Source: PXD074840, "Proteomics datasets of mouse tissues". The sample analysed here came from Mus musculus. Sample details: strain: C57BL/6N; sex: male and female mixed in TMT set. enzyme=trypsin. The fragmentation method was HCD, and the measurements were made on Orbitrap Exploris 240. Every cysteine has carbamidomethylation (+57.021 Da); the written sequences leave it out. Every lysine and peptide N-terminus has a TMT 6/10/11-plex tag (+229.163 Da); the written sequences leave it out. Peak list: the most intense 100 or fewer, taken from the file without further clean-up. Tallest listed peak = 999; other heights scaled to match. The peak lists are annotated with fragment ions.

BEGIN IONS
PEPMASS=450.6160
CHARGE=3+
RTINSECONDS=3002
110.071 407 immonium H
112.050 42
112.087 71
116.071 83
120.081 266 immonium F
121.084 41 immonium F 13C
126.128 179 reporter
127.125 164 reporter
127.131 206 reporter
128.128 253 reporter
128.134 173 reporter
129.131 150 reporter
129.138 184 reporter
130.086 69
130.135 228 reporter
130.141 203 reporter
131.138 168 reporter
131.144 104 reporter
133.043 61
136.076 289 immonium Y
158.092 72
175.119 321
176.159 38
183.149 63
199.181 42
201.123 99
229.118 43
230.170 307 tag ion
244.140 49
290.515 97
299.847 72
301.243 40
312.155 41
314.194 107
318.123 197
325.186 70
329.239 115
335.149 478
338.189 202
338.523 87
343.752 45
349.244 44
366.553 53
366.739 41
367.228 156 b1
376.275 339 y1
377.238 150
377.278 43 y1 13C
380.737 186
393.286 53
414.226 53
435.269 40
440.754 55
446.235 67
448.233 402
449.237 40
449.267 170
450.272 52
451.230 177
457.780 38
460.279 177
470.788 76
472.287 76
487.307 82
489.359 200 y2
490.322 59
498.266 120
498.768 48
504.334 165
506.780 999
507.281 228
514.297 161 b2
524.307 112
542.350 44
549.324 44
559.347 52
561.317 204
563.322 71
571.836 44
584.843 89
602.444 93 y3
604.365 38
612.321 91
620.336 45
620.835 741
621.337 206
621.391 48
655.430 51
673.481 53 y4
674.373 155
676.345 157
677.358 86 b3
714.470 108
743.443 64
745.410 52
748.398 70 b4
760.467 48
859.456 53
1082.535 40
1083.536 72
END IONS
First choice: HFYALLK
Estimated confidence: 99%
Matched intensity: 34%
Bonds covered: 6 of 6
Species: Mus musculus
Order not shown by the fragments: none